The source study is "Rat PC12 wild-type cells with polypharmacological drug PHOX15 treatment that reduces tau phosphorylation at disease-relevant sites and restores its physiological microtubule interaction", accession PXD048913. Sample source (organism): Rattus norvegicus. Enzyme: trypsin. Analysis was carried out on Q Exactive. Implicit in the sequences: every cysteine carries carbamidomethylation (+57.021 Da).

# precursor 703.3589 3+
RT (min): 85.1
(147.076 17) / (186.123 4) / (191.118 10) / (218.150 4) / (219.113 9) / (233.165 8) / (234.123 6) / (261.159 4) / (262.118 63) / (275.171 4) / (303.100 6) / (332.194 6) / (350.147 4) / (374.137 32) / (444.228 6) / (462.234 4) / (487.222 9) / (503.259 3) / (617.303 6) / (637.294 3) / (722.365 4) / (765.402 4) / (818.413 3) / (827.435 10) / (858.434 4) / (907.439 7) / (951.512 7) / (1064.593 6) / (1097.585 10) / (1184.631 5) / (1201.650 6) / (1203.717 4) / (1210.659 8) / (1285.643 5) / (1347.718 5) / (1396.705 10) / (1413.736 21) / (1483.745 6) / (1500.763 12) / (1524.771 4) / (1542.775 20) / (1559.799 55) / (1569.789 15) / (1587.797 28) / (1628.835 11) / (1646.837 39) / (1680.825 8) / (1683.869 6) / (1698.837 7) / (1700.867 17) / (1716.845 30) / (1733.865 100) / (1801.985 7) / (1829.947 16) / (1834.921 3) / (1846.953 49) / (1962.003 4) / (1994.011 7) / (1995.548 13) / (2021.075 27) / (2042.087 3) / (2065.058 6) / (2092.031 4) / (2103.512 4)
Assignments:
y1: 147.076
y2: 275.171
y3: 332.194
y5: 503.259
y6: 617.303
y8: 827.435
y10: 1097.585
y11: 1210.659
y12: 1347.718
y14: 1559.799
y15: 1646.837
y16: 1733.865
y17: 1846.953
y18: 1994.011
b2: 262.118
b4: 462.234
b18: 1962.003
y14-NH3: 1542.775
y15-H2O: 1628.835
y16-NH3: 1716.845
y16-H2O++: 858.434
y17-NH3: 1829.947
b4-H2O: 444.228
b14-H2O: 1587.797
a2: 234.123
int(GK): 186.123
int(FL-CO): 233.165
int(FL): 261.159
int(PDH): 350.147
Assignment: (carb)-AFLSSPDHLNRPINGNGKQ
P(correct): 0.85
Other possibilities: none
Modified residues: carbamylation on the N-terminus
Calculated monoisotopic mass: 2107.0559 Da
Mass error: -0.5 ppm
Explained intensity: 64%
Neutral mass: 2107.055 Da
Order taken from the database: P6-D7, N10-R11, P12-I13, G15-N16